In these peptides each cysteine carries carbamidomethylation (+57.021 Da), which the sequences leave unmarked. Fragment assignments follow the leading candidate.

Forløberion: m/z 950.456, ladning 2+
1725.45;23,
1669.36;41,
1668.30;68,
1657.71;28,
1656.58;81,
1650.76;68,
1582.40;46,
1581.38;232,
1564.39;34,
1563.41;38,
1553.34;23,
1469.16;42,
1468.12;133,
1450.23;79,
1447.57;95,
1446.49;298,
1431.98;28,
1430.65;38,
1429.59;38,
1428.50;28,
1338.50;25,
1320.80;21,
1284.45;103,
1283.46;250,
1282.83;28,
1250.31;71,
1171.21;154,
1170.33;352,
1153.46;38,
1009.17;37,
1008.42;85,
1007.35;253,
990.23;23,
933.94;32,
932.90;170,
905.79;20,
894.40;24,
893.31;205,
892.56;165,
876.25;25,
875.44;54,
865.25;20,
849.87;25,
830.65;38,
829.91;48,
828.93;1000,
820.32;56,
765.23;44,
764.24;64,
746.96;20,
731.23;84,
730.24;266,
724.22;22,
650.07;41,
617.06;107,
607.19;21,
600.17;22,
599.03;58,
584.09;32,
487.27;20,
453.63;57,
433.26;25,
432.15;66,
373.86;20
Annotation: 432.15 is y4 | 650.07 is y6 | 764.24 is y7 | 1007.35 is y9 | 1170.33 is y10 | 1283.46 is y11 | 1446.49 is y12 | 1656.58 is y14 | 828.93 is y14 2+ | 617.06 is b5 | 730.24 is b6 | 893.31 is b7 | 1250.31 is b10 | 1581.38 is b13 | 1725.45 is b15 | 1153.46 is y10-NH3 | 1428.50 is y12-H2O | 1429.59 is y12-NH3 | 599.03 is b5-H2O | 1650.76 is b14-H2O | 865.25 is a7 | 892.56 is y8 or y15 2+ | 433.26 is y4 isotope | 731.23 is b6 isotope | 894.40 is b7 isotope | 1171.21 is y10 isotope | 1284.45 is y11 isotope | 1430.65 is y12-NH3 isotope | 1447.57 is y12 isotope | 1582.40 is b13 isotope | 1657.71 is y14 isotope
Potential peptides: {"DQPIYLYDQNSMLSGR": "99%"}
Mods: none
Molecular formula: C82H126N22O28S
Share of listed intensity explained: 75%
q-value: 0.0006
Protein: Rhodanese-related sulfurtransferase (C8U37_10719, A0A2T5ILE6)
Location: 87-102
Organism: Trichococcus patagoniensis
Observed mass: 1898.897 Da

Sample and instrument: Sample from Trichococcus patagoniensis. Sample details: strain: DSM 18806T; material: cells; treatment: growth at 30 °C; extract: French press lysate, in-gel tryptic digest; fraction: gel slice d. The digest was prepared with trypsin. For these measurements the instrument was LTQ Orbitrap and fragmentation was done by CID. Fragments were measured at unit resolution, so match them within 0.5 m/z.